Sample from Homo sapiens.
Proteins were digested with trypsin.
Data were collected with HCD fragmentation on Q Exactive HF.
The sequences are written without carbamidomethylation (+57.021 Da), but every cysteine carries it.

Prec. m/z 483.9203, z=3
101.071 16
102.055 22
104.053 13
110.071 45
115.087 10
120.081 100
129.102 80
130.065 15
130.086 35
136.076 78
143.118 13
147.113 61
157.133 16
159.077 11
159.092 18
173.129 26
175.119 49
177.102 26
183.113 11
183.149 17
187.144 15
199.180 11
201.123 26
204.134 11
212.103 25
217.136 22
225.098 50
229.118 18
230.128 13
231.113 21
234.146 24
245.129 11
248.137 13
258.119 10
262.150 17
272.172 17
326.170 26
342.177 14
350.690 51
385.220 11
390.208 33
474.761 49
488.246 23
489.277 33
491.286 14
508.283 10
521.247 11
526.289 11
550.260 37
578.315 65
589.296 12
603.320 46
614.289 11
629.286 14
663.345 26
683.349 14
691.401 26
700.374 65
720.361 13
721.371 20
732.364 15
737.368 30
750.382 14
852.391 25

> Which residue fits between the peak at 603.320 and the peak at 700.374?
The spacing comes out at 97.054. That corresponds to proline (P), residue mass 97.053.

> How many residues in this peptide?
13 amino acid residues.

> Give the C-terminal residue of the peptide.
It is arginine (R).

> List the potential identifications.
{"SHPLDLSPNVQSR": "secure, 99%"}

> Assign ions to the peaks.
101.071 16 Imm-Q
102.055 22 n/a
104.053 13 n/a
110.071 45 Imm-H
115.087 10 n/a
120.081 100 n/a
129.102 80 n/a
130.065 15 n/a
130.086 35 n/a
136.076 78 n/a
143.118 13 n/a
147.113 61 n/a
157.133 16 n/a
159.077 11 n/a
159.092 18 n/a
173.129 26 n/a
175.119 49 y1+
177.102 26 n/a
183.113 11 n/a
183.149 17 n/a
187.144 15 n/a
199.180 11 n/a
201.123 26 n/a
204.134 11 n/a
212.103 25 n/a
217.136 22 n/a
225.098 50 b2+
229.118 18 n/a
230.128 13 n/a
231.113 21 n/a
234.146 24 n/a
245.129 11 n/a
248.137 13 n/a
258.119 10 n/a
262.150 17 y2+
272.172 17 n/a
326.170 26 int. PLD
342.177 14 y6-NH3++
350.690 51 y6++
385.220 11 n/a
390.208 33 y3+
474.761 49 n/a
488.246 23 n/a
489.277 33 y4+
491.286 14 n/a
508.283 10 n/a
521.247 11 n/a
526.289 11 int. PLDLS
550.260 37 b5+
578.315 65 n/a
589.296 12 n/a
603.320 46 y5+
614.289 11 n/a
629.286 14 n/a
663.345 26 b6+
683.349 14 y6-NH3+
691.401 26 n/a
700.374 65 y6+
720.361 13 n/a
721.371 20 n/a
732.364 15 b7-H2O+
737.368 30 n/a
750.382 14 b7+
852.391 25 n/a

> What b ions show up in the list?
b2, b5, b6 and b7.